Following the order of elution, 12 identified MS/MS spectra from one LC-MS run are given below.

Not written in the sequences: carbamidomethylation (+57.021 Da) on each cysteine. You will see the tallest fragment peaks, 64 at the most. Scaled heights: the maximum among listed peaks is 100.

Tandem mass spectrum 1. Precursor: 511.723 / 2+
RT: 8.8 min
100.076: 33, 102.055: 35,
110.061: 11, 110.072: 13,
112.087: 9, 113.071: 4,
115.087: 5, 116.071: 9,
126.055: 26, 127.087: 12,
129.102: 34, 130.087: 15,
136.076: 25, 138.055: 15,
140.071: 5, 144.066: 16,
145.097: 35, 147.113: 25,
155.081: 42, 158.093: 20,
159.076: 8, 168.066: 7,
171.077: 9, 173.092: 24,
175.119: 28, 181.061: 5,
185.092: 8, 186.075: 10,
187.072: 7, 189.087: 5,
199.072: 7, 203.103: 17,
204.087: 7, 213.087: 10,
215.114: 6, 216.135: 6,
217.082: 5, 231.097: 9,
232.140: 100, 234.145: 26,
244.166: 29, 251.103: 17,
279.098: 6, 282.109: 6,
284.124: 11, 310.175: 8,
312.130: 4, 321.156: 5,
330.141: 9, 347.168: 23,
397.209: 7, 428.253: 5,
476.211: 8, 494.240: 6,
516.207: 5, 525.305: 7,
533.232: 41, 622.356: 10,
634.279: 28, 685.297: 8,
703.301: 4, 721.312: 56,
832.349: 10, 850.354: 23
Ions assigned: 102.055 Imm-E, 112.087 Imm-R-NH3, 145.097 a2, 155.081 b2-H2O, 158.093 y1-NH3, 159.076 internal TG, 171.077 internal ST-H2O, 173.092 b2, 175.119 y1, 187.072 internal GE, 189.087 internal ST, 199.072 internal ES-H2O, 203.103 internal TE-CO, 213.087 internal TE-H2O, 215.114 y2-NH3, 217.082 internal ES, 231.097 internal TE, 232.140 y2, 284.124 b3-H2O, 330.141 y3-NH3, 347.168 y3, 476.211 y4, 516.207 y5-NH3, 533.232 y5, 634.279 y6, 703.301 y7-H2O, 721.312 y7, 832.349 y8-H2O, 850.354 y8
Peptide call: ATESTGEDGR - 0.99

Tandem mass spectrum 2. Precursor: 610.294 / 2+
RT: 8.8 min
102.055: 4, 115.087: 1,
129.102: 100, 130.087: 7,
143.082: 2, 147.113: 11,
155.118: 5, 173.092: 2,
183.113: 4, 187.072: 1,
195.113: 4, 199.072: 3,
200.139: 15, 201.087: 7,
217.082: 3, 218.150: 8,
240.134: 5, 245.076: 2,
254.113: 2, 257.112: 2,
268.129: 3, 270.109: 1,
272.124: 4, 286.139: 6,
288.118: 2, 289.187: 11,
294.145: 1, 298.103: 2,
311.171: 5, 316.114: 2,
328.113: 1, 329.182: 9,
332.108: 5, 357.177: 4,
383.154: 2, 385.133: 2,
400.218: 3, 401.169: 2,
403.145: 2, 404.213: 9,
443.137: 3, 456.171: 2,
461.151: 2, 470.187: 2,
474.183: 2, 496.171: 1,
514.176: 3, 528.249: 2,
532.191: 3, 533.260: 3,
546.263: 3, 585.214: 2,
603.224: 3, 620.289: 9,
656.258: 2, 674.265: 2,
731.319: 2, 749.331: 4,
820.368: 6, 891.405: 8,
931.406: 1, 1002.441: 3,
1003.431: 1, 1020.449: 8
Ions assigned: 102.055 Imm-E, 129.102 y1-H2O, 130.087 y1-NH3, 147.113 y1, 183.113 b2-NH3, 200.139 b2, 218.150 y2, 254.113 internal EAA-H2O, 270.109 internal AES-H2O, 272.124 internal EAA, 288.118 internal AES, 289.187 y3, 298.103 internal EDA-H2O, 311.171 b3-H2O, 316.114 internal EDA, 329.182 b3, 332.108 internal SED, 400.218 b4, 401.169 internal EAAE, 403.145 internal SEDA, 404.213 y4, 461.151 internal ESED, 533.260 y5, 620.289 y6, 731.319 y7-H2O, 749.331 y7, 820.368 y8, 891.405 y9, 931.406 b9, 1002.441 b10, 1003.431 y10-NH3, 1020.449 y10
Peptide call: AKEAAESEDAAK - 0.99

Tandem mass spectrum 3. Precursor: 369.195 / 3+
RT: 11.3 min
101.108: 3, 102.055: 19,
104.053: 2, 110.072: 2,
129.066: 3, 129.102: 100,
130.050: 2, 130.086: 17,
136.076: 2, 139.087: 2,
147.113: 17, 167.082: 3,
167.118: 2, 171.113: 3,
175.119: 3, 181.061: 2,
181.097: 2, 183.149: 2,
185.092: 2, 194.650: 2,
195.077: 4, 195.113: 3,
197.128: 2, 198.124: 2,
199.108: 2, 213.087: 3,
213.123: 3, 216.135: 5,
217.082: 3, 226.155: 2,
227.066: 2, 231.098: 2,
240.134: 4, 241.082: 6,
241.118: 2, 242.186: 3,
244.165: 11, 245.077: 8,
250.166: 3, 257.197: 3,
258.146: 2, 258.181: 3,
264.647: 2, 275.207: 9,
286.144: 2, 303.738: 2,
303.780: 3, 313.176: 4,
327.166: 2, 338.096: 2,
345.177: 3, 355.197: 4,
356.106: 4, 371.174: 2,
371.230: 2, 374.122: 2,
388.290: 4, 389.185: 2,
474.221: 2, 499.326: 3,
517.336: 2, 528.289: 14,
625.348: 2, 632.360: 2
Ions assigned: 101.108 Imm-K, 102.055 Imm-E, 129.102 y1-H2O, 130.086 y1-NH3, 147.113 y1, 194.650 y3++, 198.124 b2-H2O, 199.108 b2-NH3, 216.135 b2, 250.166 y4-H2O++, 257.197 y2-H2O, 258.181 y2-NH3, 275.207 y2, 327.166 b3-H2O, 345.177 b3, 356.106 internal EED-H2O, 371.230 internal ELK, 374.122 internal EED, 388.290 y3, 474.221 b4, 499.326 y4-H2O, 517.336 y4, 632.360 y5
Peptide call: SKEEDELKK - 0.99

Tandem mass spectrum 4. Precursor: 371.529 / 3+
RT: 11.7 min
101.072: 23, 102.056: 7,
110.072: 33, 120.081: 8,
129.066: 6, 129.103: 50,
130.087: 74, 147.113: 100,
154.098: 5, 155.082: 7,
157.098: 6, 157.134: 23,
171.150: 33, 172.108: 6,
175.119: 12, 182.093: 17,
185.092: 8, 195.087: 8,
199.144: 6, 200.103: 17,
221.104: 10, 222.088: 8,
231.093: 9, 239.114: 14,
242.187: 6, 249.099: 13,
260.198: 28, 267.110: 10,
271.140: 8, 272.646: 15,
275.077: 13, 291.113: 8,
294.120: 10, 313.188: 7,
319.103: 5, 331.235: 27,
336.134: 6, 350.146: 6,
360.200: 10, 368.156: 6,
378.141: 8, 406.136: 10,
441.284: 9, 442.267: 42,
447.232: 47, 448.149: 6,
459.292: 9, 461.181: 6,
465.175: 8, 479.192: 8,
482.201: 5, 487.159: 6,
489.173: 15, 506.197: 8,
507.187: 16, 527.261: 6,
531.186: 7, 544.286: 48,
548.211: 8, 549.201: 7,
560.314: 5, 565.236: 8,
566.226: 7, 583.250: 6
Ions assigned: 101.072 Imm-Q, 102.056 Imm-E, 110.072 Imm-H, 129.103 y1-H2O, 130.087 y1-NH3, 147.113 y1, 242.187 y2-H2O, 260.198 y2, 271.140 internal AQA, 313.188 internal QAI, 331.235 y3, 336.134 b3-NH3, 350.146 internal THE-H2O, 368.156 internal THE, 441.284 y4-H2O, 442.267 y4-NH3, 459.292 y4, 465.175 b4-NH3, 482.201 b4, 565.236 b5-H2O, 566.226 b5-NH3, 583.250 b5
Peptide call: NTHETAQAIK - 0.99

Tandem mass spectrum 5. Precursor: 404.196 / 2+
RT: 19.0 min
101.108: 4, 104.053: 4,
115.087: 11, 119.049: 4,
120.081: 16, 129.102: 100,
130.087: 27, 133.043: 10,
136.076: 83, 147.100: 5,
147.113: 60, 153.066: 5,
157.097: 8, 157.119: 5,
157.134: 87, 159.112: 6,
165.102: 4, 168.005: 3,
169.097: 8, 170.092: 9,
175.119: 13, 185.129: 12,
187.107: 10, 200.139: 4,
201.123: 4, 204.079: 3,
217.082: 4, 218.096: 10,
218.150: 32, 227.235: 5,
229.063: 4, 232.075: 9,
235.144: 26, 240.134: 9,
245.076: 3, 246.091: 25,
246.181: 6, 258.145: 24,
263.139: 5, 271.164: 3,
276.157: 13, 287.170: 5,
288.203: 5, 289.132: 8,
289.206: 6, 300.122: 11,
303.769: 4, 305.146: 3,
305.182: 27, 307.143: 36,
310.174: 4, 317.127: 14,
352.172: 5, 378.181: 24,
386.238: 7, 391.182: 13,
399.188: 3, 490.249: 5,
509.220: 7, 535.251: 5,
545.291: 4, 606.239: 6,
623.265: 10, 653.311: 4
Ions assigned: 101.108 Imm-K, 104.053 Imm-M, 129.102 y1-H2O, 130.087 y1-NH3, 133.043 Imm-C(cam), 147.113 y1, 157.134 a2, 185.129 b2, 289.132 y2-H2O, 307.143 y2, 317.127 internal NMA, 378.181 y3, 509.220 y4, 606.239 y5-NH3, 623.265 y5
Peptide call: AINMACK - 0.98

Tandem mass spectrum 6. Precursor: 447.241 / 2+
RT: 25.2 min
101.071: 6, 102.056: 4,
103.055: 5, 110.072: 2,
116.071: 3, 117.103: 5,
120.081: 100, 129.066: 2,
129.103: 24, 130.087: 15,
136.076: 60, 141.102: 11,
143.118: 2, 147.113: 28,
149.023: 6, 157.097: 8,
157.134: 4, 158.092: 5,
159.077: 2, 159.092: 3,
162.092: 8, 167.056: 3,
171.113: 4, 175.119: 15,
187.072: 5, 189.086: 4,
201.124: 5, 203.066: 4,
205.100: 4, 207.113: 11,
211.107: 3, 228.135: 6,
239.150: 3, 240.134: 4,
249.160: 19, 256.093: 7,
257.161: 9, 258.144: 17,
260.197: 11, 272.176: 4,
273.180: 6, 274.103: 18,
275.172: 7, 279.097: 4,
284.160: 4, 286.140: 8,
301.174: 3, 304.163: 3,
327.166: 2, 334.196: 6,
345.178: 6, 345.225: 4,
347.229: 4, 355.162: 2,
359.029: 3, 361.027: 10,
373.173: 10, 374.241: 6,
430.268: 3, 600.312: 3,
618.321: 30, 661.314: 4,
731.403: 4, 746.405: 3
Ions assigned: 101.071 Imm-Q, 120.081 Imm-F, 129.103 y1-H2O, 130.087 y1-NH3, 147.113 y1, 207.113 a2, 256.093 internal SDA-H2O, 257.161 y2-H2O, 258.144 y2-NH3, 274.103 internal SDA, 275.172 y2, 286.140 internal DAV, 373.173 internal SDAV, 374.241 y3, 746.405 y7
Peptide call: FSDAVVQK - 0.98

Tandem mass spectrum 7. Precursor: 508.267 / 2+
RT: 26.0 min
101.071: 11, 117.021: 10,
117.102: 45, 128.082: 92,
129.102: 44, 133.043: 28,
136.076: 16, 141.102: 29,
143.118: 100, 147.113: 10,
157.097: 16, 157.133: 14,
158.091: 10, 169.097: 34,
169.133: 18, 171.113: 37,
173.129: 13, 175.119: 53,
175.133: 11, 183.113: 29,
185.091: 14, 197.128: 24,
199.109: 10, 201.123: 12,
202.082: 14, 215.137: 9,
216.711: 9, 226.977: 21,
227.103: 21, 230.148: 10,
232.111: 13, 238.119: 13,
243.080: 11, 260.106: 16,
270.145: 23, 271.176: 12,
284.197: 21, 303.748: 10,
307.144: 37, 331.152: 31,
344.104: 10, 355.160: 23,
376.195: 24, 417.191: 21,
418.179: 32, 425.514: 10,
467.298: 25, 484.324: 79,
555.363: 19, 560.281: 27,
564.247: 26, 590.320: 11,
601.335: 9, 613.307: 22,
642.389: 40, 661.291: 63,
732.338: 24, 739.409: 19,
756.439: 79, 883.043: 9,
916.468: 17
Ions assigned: 133.043 Imm-C(cam), 158.091 y1-NH3, 175.119 y1, 232.111 a2, 260.106 b2, 271.176 y2-NH3, 467.298 y4-NH3, 484.324 y4, 555.363 y5, 642.389 y6, 739.409 y7-NH3, 756.439 y7, 916.468 y8
Peptide call: VCNSAPVLR - 0.90

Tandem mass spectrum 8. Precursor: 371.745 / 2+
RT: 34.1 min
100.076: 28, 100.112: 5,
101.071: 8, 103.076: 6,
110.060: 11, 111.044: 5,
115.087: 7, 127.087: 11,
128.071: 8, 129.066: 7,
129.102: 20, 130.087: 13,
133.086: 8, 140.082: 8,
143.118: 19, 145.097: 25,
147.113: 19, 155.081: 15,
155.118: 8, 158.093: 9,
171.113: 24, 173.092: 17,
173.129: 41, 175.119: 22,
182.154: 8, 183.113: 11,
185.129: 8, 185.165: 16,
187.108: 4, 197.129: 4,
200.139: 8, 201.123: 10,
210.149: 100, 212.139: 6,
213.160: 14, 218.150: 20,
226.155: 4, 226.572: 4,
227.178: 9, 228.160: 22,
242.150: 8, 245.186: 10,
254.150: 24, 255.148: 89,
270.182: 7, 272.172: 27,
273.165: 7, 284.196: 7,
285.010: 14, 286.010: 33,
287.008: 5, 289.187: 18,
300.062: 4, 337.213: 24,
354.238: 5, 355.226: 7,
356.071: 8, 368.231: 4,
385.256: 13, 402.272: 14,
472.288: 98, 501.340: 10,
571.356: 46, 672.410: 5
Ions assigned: 101.071 a2, 129.066 b2, 129.102 y1-H2O, 130.087 y1-NH3, 147.113 y1, 200.139 y2-H2O, 201.123 y2-NH3, 218.150 y2, 242.150 b3, 289.187 y3, 402.272 y4, 501.340 y5
Peptide call: AGLVLAAK - 0.90

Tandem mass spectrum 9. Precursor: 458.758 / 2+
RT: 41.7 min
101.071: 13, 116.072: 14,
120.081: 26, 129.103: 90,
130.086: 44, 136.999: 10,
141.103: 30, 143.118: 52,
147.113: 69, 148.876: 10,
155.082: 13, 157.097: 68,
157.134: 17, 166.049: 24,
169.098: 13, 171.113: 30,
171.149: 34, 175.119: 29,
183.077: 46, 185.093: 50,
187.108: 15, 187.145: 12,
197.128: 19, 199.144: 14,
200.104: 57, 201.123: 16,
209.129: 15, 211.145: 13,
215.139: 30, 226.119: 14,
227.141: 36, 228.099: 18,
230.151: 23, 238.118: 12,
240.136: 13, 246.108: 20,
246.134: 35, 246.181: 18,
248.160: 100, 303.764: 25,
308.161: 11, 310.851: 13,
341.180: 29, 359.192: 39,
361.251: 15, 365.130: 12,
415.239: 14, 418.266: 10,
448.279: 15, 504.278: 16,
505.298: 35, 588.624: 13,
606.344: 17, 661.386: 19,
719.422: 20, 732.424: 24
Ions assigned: 129.103 y1-H2O, 130.086 y1-NH3, 147.113 y1, 157.097 a2, 185.093 b2, 226.119 internal PAG, 230.151 y2-H2O, 238.118 b3-H2O, 248.160 y2, 359.192 internal GSIT, 415.239 y9++, 448.279 y4, 505.298 y5, 661.386 y7, 732.424 y8
Peptide call: SPAGVGSITK - 0.99

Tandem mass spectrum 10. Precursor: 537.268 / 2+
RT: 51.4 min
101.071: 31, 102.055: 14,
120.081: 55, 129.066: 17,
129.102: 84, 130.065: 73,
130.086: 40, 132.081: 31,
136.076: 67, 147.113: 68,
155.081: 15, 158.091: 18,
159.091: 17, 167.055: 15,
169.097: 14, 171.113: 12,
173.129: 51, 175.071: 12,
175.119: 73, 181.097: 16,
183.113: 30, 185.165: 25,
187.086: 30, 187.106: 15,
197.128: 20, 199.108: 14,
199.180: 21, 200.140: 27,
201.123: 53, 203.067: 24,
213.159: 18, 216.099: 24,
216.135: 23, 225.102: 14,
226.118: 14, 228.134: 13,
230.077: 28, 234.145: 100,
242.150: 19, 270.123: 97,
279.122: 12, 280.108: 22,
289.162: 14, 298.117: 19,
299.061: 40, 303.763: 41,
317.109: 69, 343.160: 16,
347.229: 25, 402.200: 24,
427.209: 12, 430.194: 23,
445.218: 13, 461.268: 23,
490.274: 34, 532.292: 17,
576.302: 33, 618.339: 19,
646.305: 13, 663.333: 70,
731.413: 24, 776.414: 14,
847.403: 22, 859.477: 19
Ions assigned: 101.071 Imm-Q, 129.102 y1-H2O, 130.086 y1-NH3, 147.113 y1, 159.091 Imm-W, 216.135 y2-H2O, 234.145 y2, 270.123 a2, 280.108 b2-H2O, 298.117 b2, 317.109 internal SDN, 343.160 internal DNI, 347.229 y3, 430.194 internal LSDN, 461.268 y4, 576.302 y5, 646.305 y6-NH3, 663.333 y6, 776.414 y7
Peptide call: (pyro)-QWLSDNISK - 0.99

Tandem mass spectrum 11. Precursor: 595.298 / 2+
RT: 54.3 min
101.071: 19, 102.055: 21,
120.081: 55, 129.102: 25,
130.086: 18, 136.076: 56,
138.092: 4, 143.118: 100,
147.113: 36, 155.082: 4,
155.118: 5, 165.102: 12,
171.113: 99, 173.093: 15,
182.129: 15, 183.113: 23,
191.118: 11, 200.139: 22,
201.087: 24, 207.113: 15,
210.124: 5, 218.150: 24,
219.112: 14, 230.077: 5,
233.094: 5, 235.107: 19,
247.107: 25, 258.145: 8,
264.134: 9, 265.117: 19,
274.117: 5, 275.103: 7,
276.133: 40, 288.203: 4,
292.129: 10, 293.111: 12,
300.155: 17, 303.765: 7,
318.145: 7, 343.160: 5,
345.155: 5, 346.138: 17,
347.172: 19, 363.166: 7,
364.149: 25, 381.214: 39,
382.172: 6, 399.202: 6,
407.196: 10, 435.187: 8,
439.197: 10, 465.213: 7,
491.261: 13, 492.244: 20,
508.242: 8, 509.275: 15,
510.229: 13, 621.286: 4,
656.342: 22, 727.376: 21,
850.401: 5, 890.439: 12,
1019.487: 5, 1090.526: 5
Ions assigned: 101.071 Imm-Q, 102.055 Imm-E, 120.081 Imm-F, 129.102 y1-H2O, 130.086 y1-NH3, 136.076 Imm-Y, 143.118 a2, 147.113 y1, 171.113 b2, 173.093 internal AE-CO, 191.118 internal AF-CO, 200.139 y2-H2O, 201.087 internal AE, 207.113 internal YA-CO, 218.150 y2, 219.112 internal AF, 235.107 internal YA, 264.134 internal QY-CO, 265.117 internal EY-CO, 275.103 internal EY-H2O, 276.133 internal FQ, 292.129 internal QY, 293.111 internal EY, 300.155 b3, 346.138 internal AEY-H2O, 347.172 internal AFQ, 363.166 internal QYA, 364.149 internal AEY, 381.214 y3, 435.187 internal AEYA, 439.197 internal FQY, 491.261 y4-H2O, 492.244 y4-NH3, 509.275 y4, 656.342 y5, 727.376 y6, 890.439 y7, 1019.487 y8, 1090.526 y9
Peptide call: VAEYAFQYAK - 0.99

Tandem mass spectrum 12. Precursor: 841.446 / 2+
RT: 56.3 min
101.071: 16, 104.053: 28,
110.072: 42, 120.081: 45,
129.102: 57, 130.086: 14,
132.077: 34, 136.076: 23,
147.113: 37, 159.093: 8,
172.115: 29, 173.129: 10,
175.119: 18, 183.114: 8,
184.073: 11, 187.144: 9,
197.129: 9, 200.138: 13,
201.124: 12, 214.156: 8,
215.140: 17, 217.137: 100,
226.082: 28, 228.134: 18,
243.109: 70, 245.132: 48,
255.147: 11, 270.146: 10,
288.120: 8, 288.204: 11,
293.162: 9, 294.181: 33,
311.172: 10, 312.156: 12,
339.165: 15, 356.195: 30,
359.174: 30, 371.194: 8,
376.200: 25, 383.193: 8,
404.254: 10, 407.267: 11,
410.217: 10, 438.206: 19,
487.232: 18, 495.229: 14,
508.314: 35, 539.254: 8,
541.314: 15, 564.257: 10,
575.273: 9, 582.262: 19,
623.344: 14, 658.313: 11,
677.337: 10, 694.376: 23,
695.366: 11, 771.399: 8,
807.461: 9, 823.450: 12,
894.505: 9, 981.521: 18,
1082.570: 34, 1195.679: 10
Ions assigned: 101.071 Imm-Q, 104.053 Imm-M, 120.081 Imm-F, 129.102 y1-H2O, 130.086 y1-NH3, 147.113 y1, 173.129 internal SL-CO, 183.114 internal SL-H2O, 187.144 internal IT-CO, 197.129 internal IT-H2O, 200.138 internal LN-CO, 201.124 internal SL, 215.140 internal IT, 217.137 a2, 228.134 internal LN, 243.109 internal NQ, 245.132 b2, 288.120 internal ADT, 294.181 y2, 356.195 internal LNQ, 359.174 b3, 407.267 y3, 487.232 b4, 508.314 y4, 623.344 y5, 694.376 y6, 807.461 y7, 981.521 y9, 1082.570 y10
Peptide call: MLNQITSSLADTLFK - 0.99

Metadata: Source species: Drosophila melanogaster. Conditions of this sample: extract: affinity pull-down. The peptides come from proteins digested with trypsin. The spectra come from Q Exactive, and fragmentation was by HCD.